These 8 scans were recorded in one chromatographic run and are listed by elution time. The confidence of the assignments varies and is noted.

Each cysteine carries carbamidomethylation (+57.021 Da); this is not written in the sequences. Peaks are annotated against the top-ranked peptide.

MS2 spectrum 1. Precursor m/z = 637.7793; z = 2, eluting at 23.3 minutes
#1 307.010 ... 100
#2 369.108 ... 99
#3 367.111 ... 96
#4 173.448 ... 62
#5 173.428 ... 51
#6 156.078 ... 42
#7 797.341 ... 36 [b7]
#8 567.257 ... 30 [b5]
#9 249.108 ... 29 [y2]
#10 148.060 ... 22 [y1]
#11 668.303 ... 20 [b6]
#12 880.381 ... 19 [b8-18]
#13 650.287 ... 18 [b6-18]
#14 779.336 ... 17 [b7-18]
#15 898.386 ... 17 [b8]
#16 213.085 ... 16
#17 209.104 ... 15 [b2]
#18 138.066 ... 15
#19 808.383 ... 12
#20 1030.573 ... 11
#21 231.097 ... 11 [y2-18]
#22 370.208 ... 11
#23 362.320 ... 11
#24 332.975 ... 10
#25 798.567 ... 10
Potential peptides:
- HAETQTETQTE, very strong
Mods: none
Calculated monoisotopic mass: 1273.5422 Da
Matched intensity: 30%
Protein's organism: Mus musculus
Neutral mass: 1273.544 Da

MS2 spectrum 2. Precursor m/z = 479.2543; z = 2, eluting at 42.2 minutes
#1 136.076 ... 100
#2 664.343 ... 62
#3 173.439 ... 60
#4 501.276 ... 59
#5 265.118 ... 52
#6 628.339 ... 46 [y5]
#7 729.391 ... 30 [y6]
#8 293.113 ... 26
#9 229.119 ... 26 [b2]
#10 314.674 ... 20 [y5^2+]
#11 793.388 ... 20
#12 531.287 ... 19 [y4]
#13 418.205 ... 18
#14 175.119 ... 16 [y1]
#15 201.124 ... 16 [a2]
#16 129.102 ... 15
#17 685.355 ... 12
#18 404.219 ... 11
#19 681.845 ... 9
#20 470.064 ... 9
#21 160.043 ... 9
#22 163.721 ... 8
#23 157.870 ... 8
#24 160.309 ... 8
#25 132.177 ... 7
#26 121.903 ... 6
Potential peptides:
- DLTPEQVR, very strong
Mods: none
Calculated monoisotopic mass: 956.4927 Da
Matched intensity: 26%
Protein's organism: Mus musculus
Neutral mass: 956.494 Da

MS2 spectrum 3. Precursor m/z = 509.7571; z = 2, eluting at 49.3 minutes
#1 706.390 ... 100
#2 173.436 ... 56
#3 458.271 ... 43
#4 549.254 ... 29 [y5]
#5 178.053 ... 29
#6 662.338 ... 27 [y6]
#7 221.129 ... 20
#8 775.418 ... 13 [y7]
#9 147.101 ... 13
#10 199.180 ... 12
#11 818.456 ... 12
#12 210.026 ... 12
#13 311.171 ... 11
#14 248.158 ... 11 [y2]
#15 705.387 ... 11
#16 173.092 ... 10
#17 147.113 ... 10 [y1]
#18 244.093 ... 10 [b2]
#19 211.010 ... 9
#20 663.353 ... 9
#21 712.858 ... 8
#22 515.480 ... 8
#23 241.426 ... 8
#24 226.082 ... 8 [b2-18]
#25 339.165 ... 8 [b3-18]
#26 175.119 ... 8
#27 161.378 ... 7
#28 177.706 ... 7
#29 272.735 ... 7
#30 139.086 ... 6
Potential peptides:
- ENIIGDETK, very strong
Mods: none
Calculated monoisotopic mass: 1017.4979 Da
Matched intensity: 22%
Protein's organism: Mus musculus
Neutral mass: 1017.500 Da

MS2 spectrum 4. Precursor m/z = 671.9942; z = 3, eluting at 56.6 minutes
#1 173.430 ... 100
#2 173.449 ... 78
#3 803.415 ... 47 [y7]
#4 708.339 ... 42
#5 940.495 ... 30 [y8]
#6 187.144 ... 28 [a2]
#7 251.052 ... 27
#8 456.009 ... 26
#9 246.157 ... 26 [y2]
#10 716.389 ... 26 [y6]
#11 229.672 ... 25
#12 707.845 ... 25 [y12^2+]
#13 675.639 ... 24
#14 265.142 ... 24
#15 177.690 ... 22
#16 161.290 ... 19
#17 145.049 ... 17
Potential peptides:
- LTQEQMQNTHSELVEAR, strong
Mods: none
Calculated monoisotopic mass: 2012.9586 Da
Matched intensity: 31%
Protein's organism: Mus musculus
Neutral mass: 2012.961 Da

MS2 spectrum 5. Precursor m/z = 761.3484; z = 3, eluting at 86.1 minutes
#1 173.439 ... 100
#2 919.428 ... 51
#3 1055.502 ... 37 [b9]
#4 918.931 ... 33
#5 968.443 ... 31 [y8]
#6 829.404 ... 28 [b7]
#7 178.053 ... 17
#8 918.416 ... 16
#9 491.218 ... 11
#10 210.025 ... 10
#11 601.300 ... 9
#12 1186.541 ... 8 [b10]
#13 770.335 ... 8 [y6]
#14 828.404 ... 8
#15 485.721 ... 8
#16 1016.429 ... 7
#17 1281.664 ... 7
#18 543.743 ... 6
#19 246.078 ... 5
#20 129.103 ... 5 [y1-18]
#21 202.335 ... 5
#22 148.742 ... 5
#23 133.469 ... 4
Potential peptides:
- LDTLRDDPEMQPTYEMAEK, strong
Mods: none
Calculated monoisotopic mass: 2281.0242 Da
Matched intensity: 28%
Protein's organism: Mus musculus
Neutral mass: 2281.023 Da

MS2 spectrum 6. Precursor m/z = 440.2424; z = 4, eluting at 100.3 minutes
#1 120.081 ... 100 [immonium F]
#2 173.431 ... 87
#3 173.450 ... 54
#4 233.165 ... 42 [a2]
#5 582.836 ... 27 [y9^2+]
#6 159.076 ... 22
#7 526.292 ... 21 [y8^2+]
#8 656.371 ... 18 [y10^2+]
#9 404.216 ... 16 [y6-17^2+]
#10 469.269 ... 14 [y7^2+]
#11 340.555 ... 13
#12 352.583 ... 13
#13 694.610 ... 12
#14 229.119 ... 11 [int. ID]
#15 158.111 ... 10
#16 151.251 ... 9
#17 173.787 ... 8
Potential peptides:
- FIDAFLNIHNELRR, strong
Mods: none
Calculated monoisotopic mass: 1756.9373 Da
Matched intensity: 52%
Neutral mass: 1756.940 Da

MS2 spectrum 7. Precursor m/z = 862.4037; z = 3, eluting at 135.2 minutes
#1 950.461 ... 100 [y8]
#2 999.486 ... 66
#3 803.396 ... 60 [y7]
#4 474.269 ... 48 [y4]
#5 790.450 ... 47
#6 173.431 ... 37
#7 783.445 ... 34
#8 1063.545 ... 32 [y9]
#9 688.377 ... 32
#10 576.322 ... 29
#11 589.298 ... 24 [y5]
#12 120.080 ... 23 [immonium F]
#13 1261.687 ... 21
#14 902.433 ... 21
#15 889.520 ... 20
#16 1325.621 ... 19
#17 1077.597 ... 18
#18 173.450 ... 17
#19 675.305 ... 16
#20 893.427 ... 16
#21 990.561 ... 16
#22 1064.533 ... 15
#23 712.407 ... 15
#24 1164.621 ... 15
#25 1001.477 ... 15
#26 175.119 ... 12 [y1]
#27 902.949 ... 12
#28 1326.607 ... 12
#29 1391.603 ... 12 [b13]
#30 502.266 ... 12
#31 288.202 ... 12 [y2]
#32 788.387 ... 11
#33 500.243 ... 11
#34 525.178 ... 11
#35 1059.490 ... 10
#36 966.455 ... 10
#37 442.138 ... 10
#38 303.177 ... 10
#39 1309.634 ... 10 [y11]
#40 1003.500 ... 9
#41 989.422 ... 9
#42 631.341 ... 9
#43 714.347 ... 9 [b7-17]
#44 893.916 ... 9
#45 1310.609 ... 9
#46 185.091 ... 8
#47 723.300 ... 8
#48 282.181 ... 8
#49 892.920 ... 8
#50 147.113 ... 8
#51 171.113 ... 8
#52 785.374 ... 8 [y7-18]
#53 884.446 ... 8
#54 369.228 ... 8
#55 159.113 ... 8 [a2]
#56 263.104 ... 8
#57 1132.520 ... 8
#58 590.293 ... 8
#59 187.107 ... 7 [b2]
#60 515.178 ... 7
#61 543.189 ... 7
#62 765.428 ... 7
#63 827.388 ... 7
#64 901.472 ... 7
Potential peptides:
- SVGLM(ox)NLETNNSDMLFDVDGELR, moderate
- SVGLMNLETNNSDM(ox)LFDVDGELR, very weak
Neutral mass: 2584.189 Da

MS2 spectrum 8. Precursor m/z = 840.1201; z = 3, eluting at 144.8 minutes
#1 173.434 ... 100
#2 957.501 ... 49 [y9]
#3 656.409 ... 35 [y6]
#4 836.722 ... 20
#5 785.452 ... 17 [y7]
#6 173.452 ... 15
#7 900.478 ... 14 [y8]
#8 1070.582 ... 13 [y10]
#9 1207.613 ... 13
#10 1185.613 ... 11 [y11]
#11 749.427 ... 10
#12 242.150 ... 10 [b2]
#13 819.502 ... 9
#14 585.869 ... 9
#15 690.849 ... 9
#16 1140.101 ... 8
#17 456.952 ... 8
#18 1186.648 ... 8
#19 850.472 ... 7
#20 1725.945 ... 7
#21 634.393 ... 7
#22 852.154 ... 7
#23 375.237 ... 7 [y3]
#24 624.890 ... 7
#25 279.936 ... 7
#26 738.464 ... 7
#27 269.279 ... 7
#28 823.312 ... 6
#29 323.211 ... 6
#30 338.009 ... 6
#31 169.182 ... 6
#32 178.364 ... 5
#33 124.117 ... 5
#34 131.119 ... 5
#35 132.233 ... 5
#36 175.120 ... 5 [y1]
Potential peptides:
- LQPGPVGLLDTIEDLGDEPALSLR, strong
Mods: none
Calculated monoisotopic mass: 2517.3326 Da
Matched intensity: 34%
Protein's organism: Mus musculus
Neutral mass: 2517.338 Da

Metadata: The analysed material came from Mus musculus. Testis lysate IP with SLX/SLXL1 antibody on protein A Dynabeads, on-bead trypsin digestion, C18 desalting, nano LC (C18 50 cm, 180 min gradient), Orbitrap Fusion, data-dependent CID. Sample conditions: material: testis lysate; treatment: SLX/SLXL1 antibody immunoprecipitation. Proteins were proteolysed with trypsin. The peptide ions were fragmented by HCD.